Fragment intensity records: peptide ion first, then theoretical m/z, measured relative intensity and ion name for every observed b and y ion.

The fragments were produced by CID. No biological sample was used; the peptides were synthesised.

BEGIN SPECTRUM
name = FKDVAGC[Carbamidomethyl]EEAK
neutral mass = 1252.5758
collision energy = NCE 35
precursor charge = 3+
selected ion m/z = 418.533
mass	Abund	ion
147.113	15	y1
174.100	2	y3^2+
196.102	1	b3^2+
218.150	23	y2
238.621	3	y4^2+
245.637	5	b4^2+
276.171	12	b2
281.155	27	b5^2+
309.666	12	b6^2+
318.637	41	y5^2+
347.193	86	y3
382.666	55	y7^2+
389.681	27	b7^2+
391.198	22	b3
432.200	12	y8^2+
454.203	13	b8^2+
476.235	100	y4
489.713	15	y9^2+
490.266	35	b4
518.724	33	b9^2+
553.761	57	y10^2+
561.303	48	b5
618.325	19	b6
636.266	31	y5
693.287	77	y6
764.324	5	y7
778.355	2	b7
END SPECTRUM

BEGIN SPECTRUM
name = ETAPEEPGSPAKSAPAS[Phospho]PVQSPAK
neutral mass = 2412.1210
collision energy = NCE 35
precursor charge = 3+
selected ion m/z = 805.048
mass	Abund	ion
302.135	1	b3
315.203	1	y3
402.235	3	y4
482.729	3	y9^2+
528.230	1	b5
530.293	2	y5
531.255	20	y10^2+
566.774	1	y11^2+
629.362	2	y6
657.273	6	b6
674.337	3	y13^2+
676.820	4	b14^2+
709.856	4	y14^2+
725.346	1	b15^2+
726.414	13	y7
754.325	1	b7
758.382	16	y15^2+
760.865	4	b16^2+
830.409	7	y17^2+
878.935	100	y18^2+
893.413	3	y8
898.379	2	b9
943.456	6	y19^2+
964.450	2	y9
1007.978	4	y20^2+
1049.970	1	b21^2+
1056.504	42	y21^2+
1061.503	20	y10
1066.469	1	b11
1092.023	4	y22^2+
1219.572	1	y12
1352.633	2	b14
END SPECTRUM

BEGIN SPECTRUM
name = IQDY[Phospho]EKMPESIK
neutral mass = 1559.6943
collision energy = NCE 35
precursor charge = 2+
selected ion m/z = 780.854
mass	Abund	ion
242.150	6	b2
260.197	2	y2
347.229	16	y3
357.177	7	b3
476.271	3	y4
494.696	2	b7^2+
573.324	100	y5
600.207	8	b4
602.770	11	y9^2+
651.260	6	b10^2+
660.283	29	y10^2+
704.365	41	y6
707.802	3	b11^2+
724.312	4	y11^2+
729.249	16	b5
832.460	22	y7
857.344	16	b6
961.502	17	y8
988.385	48	b7
1085.437	2	b8
1204.532	10	y9
1214.480	10	b9
1301.512	10	b10
1319.559	41	y10
1414.596	8	b11
END SPECTRUM

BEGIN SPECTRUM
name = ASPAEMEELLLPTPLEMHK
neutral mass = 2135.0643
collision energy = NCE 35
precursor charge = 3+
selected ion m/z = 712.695
mass	Abund	ion
476.750	31	y8^2+
533.292	23	y9^2+
840.939	15	y14^2+
905.460	15	y15^2+
940.978	15	y16^2+
952.492	38	y8
989.505	100	y17^2+
END SPECTRUM

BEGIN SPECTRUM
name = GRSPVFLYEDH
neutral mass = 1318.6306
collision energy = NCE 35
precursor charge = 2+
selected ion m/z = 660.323
mass	Abund	ion
214.130	2	b2
249.145	1	b5^2+
271.104	19	y2
301.162	4	b3
398.215	2	b4
400.146	13	y3
460.753	3	b8^2+
497.283	28	b5
510.245	2	y8^2+
525.274	3	b9^2+
553.761	3	y9^2+
563.210	40	y4
582.788	5	b10^2+
631.812	100	y10^2+
644.352	32	b6
676.294	15	y5
757.436	61	b7
823.362	28	y6
920.499	43	b8
922.430	3	y7
1019.483	10	y8
1049.542	53	b9
1106.515	7	y9
1164.568	93	b10
END SPECTRUM

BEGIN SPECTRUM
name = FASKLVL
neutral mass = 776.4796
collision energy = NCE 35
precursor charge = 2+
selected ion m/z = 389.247
mass	Abund	ion
132.102	17	y1
219.113	48	b2
231.170	4	y2
306.145	3	b3
323.700	11	b6^2+
344.254	4	y3
434.240	1	b4
472.349	3	y4
547.324	3	b5
559.381	100	y5
630.419	13	y6
646.392	49	b6
END SPECTRUM

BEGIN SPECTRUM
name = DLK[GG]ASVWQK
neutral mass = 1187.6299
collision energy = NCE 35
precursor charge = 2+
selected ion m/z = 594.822
mass	Abund	ion
229.118	3	b2
275.171	4	y2
315.166	4	b5^2+
461.251	25	y3
471.256	70	b3
480.767	100	y7^2+
537.309	65	y8^2+
542.293	25	b4
560.319	15	y4
629.325	7	b5
647.351	37	y5
718.388	91	y6
728.394	20	b6
914.473	6	b7
960.526	11	y7
1042.532	15	b8
END SPECTRUM

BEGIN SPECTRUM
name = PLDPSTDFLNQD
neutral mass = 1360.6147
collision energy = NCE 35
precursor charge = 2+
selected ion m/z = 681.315
mass	Abund	ion
262.103	13	y2
326.171	39	b3
376.146	33	y3
423.224	4	b4
489.230	24	y4
510.256	13	b5
611.304	48	b6
636.299	43	y5
726.330	54	b7
751.326	50	y6
852.373	76	y7
873.399	65	b8
939.405	9	y8
986.483	100	b9
1036.458	43	y9
1100.526	37	b10
END SPECTRUM

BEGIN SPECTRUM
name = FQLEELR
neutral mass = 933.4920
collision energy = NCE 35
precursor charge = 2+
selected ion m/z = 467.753
mass	Abund	ion
175.119	2	y1
276.134	51	b2
288.203	9	y2
389.218	10	b3
394.219	3	y6^2+
417.246	5	y3
518.261	3	b4
546.288	21	y4
647.304	3	b5
659.372	100	y5
760.388	1	b6
787.431	2	y6
END SPECTRUM